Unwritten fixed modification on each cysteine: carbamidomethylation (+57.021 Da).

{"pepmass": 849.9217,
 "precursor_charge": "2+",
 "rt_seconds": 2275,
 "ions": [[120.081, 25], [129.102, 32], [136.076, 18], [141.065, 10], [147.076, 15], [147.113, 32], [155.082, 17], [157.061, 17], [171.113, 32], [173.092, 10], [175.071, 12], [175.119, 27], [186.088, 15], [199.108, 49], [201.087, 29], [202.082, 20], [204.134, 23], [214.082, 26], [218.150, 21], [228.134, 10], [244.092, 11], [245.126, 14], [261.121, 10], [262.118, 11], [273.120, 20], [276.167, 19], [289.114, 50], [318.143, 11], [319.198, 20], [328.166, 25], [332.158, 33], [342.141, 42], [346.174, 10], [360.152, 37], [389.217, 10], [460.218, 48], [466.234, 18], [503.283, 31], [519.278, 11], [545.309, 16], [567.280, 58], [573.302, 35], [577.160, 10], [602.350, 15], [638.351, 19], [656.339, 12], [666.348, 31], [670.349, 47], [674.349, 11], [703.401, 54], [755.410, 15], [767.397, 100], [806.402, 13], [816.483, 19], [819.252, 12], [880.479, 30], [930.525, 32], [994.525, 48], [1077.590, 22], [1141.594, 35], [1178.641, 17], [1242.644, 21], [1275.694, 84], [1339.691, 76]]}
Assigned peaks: 120.081 (imm(F)) | 129.102 (y1-H2O) | 147.076 (a2) | 147.113 (y1) | 155.082 (internal-TA-H2O) | 157.061 (b2-H2O) | 171.113 (internal-PT-CO) | 173.092 (internal-TA) | 175.071 (b2) | 186.088 (internal-GGA) | 199.108 (internal-PT) | 202.082 (internal-SGG) | 214.082 (b3-H2O) | 218.150 (y2) | 228.134 (internal-NI) | 261.121 (a4) | 262.118 (internal-FN) | 273.120 (internal-SGGA) | 289.114 (b4) | 319.198 (y3) | 328.166 (internal-PTF-H2O) | 332.158 (a5) | 342.141 (b5-H2O) | 346.174 (internal-PTF) | 360.152 (b5) | 460.218 (internal-PTFN) | 466.234 (y4) | 503.283 (y5-CH4SO) | 567.280 (y5) | 573.302 (internal-PTFNI) | 602.350 (y6-CH4SO) | 638.351 (y12-CH4SO^2+) | 666.348 (y6) | 670.349 (y12^2+) | 674.349 (internal-PTFNIT) | 703.401 (y7-CH4SO) | 767.397 (y7) | 806.402 (y16^2+) | 816.483 (y8-CH4SO) | 880.479 (y8) | 930.525 (y9-CH4SO) | 994.525 (y9) | 1077.590 (y10-CH4SO) | 1141.594 (y10) | 1178.641 (y11-CH4SO) | 1242.644 (y11) | 1275.694 (y12-CH4SO) | 1339.691 (y12)
Proposed peptide: SSGGAPTFNITVTM(+15.99)TAK (high)
Formula: C72H119N19O26S
Monoisotopic mass: 1697.8294 Da
Precursor error: -0.3 ppm
Intensity explained: 85%
Bonds covered: 15 of 16
From protein: Profilin (PFN1, A0A8C0PGH0)
Protein positions: 92-108
Measured neutral mass: 1697.829 Da

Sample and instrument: The sample analysed here came from Canis lupus familiaris. The sample: strain: adipose-derived mesenchymal stem cells; material: secretome (conditioned culture medium); health: healthy donor; medium: serum-free DMEM low glucose, 48 h; extract: TCA/deoxycholate protein precipitation, trypsin digest. Protein digestion was performed with trypsin. Acquisition instrument: Q Exactive Plus.